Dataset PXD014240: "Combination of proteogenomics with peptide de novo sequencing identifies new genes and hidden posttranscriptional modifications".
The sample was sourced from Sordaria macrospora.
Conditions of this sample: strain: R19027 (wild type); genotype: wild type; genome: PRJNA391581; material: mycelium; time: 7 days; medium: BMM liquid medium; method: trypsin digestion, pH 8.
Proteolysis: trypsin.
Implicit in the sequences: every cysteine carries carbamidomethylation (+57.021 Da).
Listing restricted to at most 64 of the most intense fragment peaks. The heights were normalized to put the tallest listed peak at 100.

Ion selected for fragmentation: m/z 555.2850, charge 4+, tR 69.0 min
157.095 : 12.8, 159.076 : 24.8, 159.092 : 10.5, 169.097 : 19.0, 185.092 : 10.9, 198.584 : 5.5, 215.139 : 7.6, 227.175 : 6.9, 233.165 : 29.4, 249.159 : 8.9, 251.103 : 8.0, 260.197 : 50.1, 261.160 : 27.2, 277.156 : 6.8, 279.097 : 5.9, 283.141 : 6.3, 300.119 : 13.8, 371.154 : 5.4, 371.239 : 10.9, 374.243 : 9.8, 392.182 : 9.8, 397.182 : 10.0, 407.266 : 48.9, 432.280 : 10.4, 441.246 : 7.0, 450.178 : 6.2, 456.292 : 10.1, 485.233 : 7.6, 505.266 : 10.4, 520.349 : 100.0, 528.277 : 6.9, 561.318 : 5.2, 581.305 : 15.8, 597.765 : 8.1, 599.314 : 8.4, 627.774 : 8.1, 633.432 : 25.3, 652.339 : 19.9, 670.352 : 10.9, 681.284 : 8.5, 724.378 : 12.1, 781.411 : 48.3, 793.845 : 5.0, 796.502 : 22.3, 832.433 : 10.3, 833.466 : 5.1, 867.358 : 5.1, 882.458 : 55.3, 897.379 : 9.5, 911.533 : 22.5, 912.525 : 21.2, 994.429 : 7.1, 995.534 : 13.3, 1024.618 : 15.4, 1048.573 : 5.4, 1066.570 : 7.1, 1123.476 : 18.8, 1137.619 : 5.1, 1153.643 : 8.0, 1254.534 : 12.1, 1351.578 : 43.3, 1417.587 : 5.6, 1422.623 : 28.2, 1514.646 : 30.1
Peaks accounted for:
y2+ +IK 260.197
y3+ +F 407.266
y4+ +L 520.349
y5+ +I 633.432
y6+ +Y 796.502
y7+ +D 911.533
y8+ +I 1024.618
y9+ +E 1153.643
b2+ +AP 169.097
b4+ +SN[Deamidated] 371.154
b11++ 597.765
b13+ +ID 1422.623
internal PSN[Deamidated] 300.119
internal ILF 374.243
internal IDY 392.182
internal PSN[Deamidated]GK 485.233
internal IDYI 505.266
imm(W) 159.092
Peptide: APSN[Deamidated]GKWGEHEIDYILFIK
Match confidence: very likely, 85%
Error: +0.1 ppm
Share of listed intensity explained: 40%
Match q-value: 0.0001
From protein: isopentenyl-diphosphate Delta-isomerase (SMACR_04800, A0A8S9A3L4)
Position in protein: 167-185
Species: Sordaria macrospora
Measured neutral mass: 2217.111 Da
Residues whose order the peaks leave open: A1-P2, S3-N4, G5-H10, I18-K19